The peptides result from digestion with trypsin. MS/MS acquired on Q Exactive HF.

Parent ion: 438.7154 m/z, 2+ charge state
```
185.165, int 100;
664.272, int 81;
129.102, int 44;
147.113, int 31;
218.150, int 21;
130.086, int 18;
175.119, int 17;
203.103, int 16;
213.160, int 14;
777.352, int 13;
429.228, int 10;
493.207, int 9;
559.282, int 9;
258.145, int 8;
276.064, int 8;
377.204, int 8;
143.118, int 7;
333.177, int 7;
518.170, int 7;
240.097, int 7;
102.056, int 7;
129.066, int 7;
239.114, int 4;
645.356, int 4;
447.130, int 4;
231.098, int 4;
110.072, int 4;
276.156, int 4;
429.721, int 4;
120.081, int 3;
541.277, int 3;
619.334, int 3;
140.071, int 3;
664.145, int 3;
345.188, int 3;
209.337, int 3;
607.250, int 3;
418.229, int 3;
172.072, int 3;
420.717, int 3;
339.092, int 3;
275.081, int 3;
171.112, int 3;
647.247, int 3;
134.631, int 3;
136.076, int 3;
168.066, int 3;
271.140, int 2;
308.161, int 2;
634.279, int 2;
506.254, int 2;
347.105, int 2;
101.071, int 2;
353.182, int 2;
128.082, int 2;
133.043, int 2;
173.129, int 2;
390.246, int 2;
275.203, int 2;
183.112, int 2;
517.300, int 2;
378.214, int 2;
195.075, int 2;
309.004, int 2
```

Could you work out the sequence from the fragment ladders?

Precursor neutral mass is 875.416 Da (m/z 438.7154, charge state 2+).

Series: y; read from: C-terminus; start: water plus a proton (19.018):
y1 147.113: +128.095 = K
y2 218.150: +71.037 = A
y3 333.177: +115.027 = D
y4 493.207: +160.030 = C(+57.02)
y5 607.250: +114.043 = N
y6 664.272: +57.022 = G
y7 777.352: +113.080 = L/I
The whole peptide (MH+) lies 99.07 above the last y ion, matching V

Spectrum assigned to VIGNC[Carbamidomethyl]DAK (calc. 875.417 Da). Caveat: nothing in these steps tells L from I.

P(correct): 0.99
Interpreted peaks: y1+ at 147.113; y2+ at 218.150; y3+ at 333.177; y4+ at 493.207; y5+ at 607.250; y6+ at 664.272; y7+ at 777.352; b2+ at 213.160; y1-H2O+ at 129.102; y1-NH3+ at 130.086; y6-NH3+ at 647.247; a2+ at 185.165; internal IG-CO at 143.118; internal IG at 171.112; internal GN at 172.072; internal NC[Carbamidomethyl] at 275.081; internal C[Carbamidomethyl]D at 276.064; internal GNC[Carbamidomethyl]D at 447.130; immonium C(cam) at 133.043